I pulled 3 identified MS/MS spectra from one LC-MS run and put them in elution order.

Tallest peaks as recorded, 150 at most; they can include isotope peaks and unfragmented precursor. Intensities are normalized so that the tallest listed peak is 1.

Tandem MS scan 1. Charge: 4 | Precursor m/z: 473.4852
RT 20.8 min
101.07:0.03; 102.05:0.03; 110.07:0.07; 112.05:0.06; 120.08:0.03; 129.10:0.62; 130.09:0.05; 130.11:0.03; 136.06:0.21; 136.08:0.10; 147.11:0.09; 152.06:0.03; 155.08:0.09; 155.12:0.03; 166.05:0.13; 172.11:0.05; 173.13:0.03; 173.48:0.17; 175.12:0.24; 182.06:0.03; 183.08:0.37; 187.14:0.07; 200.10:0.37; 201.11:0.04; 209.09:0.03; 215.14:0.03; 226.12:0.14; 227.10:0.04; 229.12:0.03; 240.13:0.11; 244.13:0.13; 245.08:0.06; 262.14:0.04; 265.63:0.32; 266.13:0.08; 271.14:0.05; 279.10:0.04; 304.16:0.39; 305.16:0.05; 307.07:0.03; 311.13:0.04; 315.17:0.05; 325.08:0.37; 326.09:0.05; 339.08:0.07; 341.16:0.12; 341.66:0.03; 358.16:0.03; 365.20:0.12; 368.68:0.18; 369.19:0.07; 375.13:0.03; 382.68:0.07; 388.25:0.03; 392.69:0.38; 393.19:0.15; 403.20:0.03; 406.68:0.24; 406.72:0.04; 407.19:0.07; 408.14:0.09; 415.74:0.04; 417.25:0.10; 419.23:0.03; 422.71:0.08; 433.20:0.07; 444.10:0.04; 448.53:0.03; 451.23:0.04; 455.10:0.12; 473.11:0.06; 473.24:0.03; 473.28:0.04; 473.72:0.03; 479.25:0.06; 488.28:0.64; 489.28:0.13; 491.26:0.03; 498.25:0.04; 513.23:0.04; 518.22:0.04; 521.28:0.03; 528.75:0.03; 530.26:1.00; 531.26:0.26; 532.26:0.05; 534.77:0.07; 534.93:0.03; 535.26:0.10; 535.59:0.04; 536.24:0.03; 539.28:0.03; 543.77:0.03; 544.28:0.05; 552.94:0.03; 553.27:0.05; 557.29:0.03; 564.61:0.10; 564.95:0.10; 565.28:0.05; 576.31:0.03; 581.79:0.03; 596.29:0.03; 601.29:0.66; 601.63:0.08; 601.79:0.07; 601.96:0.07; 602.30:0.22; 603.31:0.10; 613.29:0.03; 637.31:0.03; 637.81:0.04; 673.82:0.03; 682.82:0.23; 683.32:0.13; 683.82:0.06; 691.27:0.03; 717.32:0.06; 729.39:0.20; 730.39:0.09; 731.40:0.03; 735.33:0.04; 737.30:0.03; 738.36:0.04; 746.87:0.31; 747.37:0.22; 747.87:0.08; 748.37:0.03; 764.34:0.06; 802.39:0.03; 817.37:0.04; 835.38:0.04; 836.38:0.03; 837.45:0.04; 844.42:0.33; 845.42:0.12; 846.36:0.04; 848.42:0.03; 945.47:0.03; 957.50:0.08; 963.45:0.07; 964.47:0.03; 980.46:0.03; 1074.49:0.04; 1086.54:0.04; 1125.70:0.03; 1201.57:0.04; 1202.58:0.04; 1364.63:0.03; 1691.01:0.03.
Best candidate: AQAQKYDEIDKAPEER (0.99)
Mods: none
Monoisotopic mass: 1889.9119 Da
Backbone bonds with an ion: 14 of 15
Source protein: Elongation factor Tu (tuf, T0D867)
Species: Alicyclobacillus acidoterrestris
Measured neutral mass: 1889.912 Da
Assignments: {"101.07": "immonium Q", "102.05": "immonium E", "136.08": "immonium Y", "172.11": "a2", "175.12": "y1", "183.08": "b2-NH3", "200.10": "b2", "201.11": "b2 13C", "209.09": "internal PE-H2O", "227.10": "internal PE", "229.12": "internal ID", "244.13": "internal DK", "245.08": "internal DE", "265.63": "y4(2+)", "266.13": "y4(2+) 13C", "271.14": "b3", "279.10": "internal YD", "304.16": "y2", "305.16": "y2 13C", "315.17": "internal DKA", "358.16": "internal DEI", "365.20": "y6(2+)", "403.20": "b7(2+)", "408.14": "internal YDE", "422.71": "y7(2+)", "433.20": "y3", "479.25": "y8(2+)", "491.26": "internal AQKY", "498.25": "y12(3+)", "513.23": "y4-NH3", "530.26": "y4", "531.26": "y4 13C", "532.26": "y4 13C2", "534.77": "y9-H2O(2+)", "535.26": "y9-NH3(2+)", "543.77": "y9(2+)", "564.61": "y14(3+)", "564.95": "y14(3+) 13C", "565.28": "y14(3+) 13C2", "601.29": "y5", "637.31": "b11-NH3(2+)", "637.81": "b11-NH3(2+) 13C", "673.82": "y11-H2O(2+)", "682.82": "y11(2+)", "683.32": "y11(2+) 13C", "683.82": "y11(2+) 13C2", "729.39": "y6", "730.39": "y6 13C", "731.40": "y6 13C2", "746.87": "y12(2+)", "747.37": "y12(2+) 13C", "747.87": "y12(2+) 13C2", "748.37": "y12(2+) 13C3", "844.42": "y7", "845.42": "y7 13C", "957.50": "y8", "1086.54": "y9", "1201.57": "y10", "1364.63": "y11"}

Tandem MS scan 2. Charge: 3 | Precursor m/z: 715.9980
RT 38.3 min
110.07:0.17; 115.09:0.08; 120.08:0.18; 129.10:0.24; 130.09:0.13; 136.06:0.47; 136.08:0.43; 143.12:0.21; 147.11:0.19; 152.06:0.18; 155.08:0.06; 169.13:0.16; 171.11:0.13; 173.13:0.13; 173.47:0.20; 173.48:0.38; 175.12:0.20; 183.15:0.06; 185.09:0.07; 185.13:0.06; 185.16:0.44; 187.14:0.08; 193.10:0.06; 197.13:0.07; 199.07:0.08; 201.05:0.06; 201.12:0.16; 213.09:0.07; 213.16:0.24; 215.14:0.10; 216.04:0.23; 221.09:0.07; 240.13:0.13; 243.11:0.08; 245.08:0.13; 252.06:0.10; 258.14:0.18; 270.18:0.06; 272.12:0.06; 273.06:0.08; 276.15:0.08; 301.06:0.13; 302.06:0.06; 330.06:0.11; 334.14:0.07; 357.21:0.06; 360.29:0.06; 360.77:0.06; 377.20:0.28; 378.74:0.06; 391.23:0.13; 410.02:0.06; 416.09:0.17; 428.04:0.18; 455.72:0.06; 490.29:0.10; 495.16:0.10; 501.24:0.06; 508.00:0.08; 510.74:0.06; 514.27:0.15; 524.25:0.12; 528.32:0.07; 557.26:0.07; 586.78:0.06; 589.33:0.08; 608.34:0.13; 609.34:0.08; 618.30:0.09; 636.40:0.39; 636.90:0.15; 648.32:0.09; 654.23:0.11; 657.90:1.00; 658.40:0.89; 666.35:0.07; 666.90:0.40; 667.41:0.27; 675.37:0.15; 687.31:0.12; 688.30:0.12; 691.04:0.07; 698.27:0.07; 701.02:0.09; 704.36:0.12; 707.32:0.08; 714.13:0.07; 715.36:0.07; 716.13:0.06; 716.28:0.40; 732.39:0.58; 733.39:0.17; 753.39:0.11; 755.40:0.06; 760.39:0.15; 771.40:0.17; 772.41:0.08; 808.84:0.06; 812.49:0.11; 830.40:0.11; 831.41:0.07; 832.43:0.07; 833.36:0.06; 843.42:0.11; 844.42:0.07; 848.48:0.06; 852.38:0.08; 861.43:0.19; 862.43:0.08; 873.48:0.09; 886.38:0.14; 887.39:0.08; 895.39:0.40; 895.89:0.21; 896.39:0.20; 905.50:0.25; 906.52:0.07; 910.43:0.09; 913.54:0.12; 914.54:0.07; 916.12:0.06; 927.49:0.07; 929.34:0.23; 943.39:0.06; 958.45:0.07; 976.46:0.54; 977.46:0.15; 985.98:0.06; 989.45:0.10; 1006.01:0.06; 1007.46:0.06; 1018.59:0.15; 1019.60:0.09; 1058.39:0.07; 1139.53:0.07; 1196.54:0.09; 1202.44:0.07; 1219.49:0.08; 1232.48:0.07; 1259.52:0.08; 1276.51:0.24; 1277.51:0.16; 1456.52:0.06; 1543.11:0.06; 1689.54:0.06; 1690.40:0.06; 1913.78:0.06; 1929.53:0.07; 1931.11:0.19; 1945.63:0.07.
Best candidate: LVGSPPGYVGY(ph)DEGGQLTEK (0.99)
Mods: phosphorylation on Y11
Monoisotopic mass: 2144.9667 Da
Backbone bonds with an ion: 15 of 19
Source protein: ATP-dependent Clp protease ATP-binding subunit (K1I37_01535, T0BPC5)
Species: Alicyclobacillus acidoterrestris
Measured neutral mass: 2144.972 Da
Assignments: {"129.10": "y1-H2O", "130.09": "y1-NH3", "136.08": "immonium Y", "147.11": "y1", "185.16": "a2", "213.16": "b2", "216.04": "immonium Y(ph)", "243.11": "internal GGQ", "258.14": "y2-H2O", "270.18": "b3", "276.15": "y2", "357.21": "b4", "377.20": "y3", "416.09": "internal GY(ph)D", "490.29": "y4", "514.27": "internal PPGYV", "608.34": "b7", "609.34": "b7 13C", "675.37": "y6", "688.30": "y12(2+)", "732.39": "y7", "733.39": "y7 13C", "753.39": "b8-H2O", "771.40": "b8", "772.41": "b8 13C", "843.42": "y8-H2O", "844.42": "y8-H2O 13C", "861.43": "y8", "862.43": "y8 13C", "886.38": "y16-H2O(2+)", "895.39": "y16(2+)", "895.89": "y16(2+) 13C", "896.39": "y16(2+) 13C2", "927.49": "b10", "958.45": "y9-H2O", "976.46": "y9", "977.46": "y9 13C", "1219.49": "y10", "1276.51": "y11", "1277.51": "y11 13C"}

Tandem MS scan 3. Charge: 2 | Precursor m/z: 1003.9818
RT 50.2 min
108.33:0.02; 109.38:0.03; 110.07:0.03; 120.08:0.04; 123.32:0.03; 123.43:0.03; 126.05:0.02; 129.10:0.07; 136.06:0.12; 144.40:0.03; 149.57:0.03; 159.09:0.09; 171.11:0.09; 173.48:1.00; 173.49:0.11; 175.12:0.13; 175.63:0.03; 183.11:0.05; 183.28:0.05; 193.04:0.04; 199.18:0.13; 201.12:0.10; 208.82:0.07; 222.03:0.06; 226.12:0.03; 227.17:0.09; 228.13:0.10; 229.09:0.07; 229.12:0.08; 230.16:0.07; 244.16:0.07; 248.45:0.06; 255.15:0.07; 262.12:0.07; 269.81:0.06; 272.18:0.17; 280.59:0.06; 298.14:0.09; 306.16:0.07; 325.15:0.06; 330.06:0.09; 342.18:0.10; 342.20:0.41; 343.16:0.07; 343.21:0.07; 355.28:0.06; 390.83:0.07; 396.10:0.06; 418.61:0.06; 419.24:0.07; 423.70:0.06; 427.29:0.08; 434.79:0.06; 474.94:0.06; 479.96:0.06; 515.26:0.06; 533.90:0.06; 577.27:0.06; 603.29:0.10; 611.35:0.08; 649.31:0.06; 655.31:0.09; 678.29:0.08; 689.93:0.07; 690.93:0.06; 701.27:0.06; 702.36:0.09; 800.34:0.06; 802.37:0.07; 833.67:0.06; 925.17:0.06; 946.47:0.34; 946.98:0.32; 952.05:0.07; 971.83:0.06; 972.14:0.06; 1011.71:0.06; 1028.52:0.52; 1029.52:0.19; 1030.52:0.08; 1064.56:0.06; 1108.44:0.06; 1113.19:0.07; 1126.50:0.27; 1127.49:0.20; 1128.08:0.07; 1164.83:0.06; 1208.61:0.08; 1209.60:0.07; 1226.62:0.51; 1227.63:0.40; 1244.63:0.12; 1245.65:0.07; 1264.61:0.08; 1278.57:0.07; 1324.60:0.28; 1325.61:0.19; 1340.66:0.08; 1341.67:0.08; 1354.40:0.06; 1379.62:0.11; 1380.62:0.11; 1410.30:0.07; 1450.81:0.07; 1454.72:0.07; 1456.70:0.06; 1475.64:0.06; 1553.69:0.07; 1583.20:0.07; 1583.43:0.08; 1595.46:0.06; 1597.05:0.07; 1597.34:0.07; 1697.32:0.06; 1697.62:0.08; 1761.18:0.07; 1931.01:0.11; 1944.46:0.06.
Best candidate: LIDINNPTPQTVDS(ph)LMR (0.99)
Mods: phosphorylation on S14
Monoisotopic mass: 2005.9544 Da
Backbone bonds with an ion: 9 of 16
Source protein: Small ribosomal subunit protein uS10 (rpsJ, T0D2V6)
Species: Alicyclobacillus acidoterrestris
Measured neutral mass: 2005.949 Da
Assignments: {"175.12": "y1", "199.18": "a2", "227.17": "b2", "306.16": "y2", "342.18": "internal INN", "342.20": "b3", "343.16": "internal DIN", "343.21": "b3 13C", "419.24": "y3", "603.29": "y5-H3PO4", "701.27": "y5", "702.36": "y6-H3PO4", "800.34": "y6", "1028.52": "y9-H3PO4", "1029.52": "y9-H3PO4 13C", "1030.52": "y9-H3PO4 13C2", "1126.50": "y9", "1127.49": "y9 13C", "1226.62": "y11-H3PO4", "1227.63": "y11-H3PO4 13C", "1324.60": "y11", "1325.61": "y11 13C", "1340.66": "y12-H3PO4", "1341.67": "y12-H3PO4 13C", "1454.72": "y13-H3PO4"}

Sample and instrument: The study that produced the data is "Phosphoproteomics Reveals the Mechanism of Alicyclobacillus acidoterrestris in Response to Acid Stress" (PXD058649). The sample is from Alicyclobacillus acidoterrestris. Cells ground in liquid nitrogen, lysed in urea buffer, TCA precipitated, trypsin digested, reduced and alkylated; phosphopeptides enriched; LC-MS/MS on Q Exactive HF. Sample conditions: material: cells; medium: AAM medium. Proteolysis: trypsin. The measurements used Q Exactive HF as the mass spectrometer and HCD for fragmentation.